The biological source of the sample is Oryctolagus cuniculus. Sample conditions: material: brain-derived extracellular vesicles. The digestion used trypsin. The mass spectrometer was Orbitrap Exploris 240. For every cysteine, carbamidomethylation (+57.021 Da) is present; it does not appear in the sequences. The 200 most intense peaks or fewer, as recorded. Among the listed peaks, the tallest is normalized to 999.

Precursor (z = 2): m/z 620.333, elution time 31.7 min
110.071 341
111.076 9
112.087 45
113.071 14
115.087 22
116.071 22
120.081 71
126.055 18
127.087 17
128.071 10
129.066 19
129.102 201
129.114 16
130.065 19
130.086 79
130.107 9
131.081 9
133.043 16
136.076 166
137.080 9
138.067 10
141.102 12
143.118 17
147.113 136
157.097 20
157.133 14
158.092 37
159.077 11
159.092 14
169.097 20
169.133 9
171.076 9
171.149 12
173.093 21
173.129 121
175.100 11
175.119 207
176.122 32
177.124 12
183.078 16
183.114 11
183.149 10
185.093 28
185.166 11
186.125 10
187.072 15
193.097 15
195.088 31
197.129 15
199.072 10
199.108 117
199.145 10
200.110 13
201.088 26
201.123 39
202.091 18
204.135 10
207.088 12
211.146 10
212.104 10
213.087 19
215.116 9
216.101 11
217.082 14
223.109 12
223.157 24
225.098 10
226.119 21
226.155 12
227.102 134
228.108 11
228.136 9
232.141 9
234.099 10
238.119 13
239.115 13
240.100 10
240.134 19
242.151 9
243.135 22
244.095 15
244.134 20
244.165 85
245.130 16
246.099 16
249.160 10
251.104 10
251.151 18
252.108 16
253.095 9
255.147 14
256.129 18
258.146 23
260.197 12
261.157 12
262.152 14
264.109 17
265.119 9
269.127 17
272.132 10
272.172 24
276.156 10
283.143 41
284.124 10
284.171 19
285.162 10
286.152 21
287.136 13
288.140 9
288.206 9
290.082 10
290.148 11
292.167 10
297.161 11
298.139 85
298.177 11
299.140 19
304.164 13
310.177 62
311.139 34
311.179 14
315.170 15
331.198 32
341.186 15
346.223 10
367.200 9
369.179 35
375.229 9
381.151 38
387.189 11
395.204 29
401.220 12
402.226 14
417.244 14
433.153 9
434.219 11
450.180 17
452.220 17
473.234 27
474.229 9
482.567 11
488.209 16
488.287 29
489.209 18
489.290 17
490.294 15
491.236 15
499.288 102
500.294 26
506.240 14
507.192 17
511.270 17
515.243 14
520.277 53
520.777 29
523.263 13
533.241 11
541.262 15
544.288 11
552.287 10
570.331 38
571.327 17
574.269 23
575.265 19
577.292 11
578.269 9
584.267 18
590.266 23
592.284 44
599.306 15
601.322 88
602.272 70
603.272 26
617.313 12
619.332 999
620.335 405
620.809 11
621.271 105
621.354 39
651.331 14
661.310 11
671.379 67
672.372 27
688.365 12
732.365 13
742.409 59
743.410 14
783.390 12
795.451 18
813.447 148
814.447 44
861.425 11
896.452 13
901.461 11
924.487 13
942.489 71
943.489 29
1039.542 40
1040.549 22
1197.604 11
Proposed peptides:
- SLPEAATAPASPK | 99%
Protein: Neural cell adhesion molecule 1 (NCAM1, G1SQI4)
Organism: Oryctolagus cuniculus
Order not shown by the fragments: S1-L2, P9-A10
Assignments:
y1 147.113
y2 244.165
y3 331.198
y5 499.288
y6 570.331
y7 671.379
y8 742.409
y9 813.447
y10 942.489
y11 1039.542
y11^2 520.277
b2 201.123
b3 298.177
y1-H2O 129.102
y1-NH3 130.086
y2-H2O 226.155
y10-H2O 924.487
y11-H2O^2 511.270
b2-H2O 183.114
a2 173.129
prec^2 620.335
int(PAS-H2O) 238.119
int(APA) 240.134
int(PAS) 256.129
int(PEA) 298.139
int(PEAA) 369.179
int(PEAATA) 541.262
int(PEA)+i 299.140
y5+i 500.294
y11^2+i 520.777
y8+i 743.410
y9+i 814.447
y10+i 943.489
y11+i 1040.549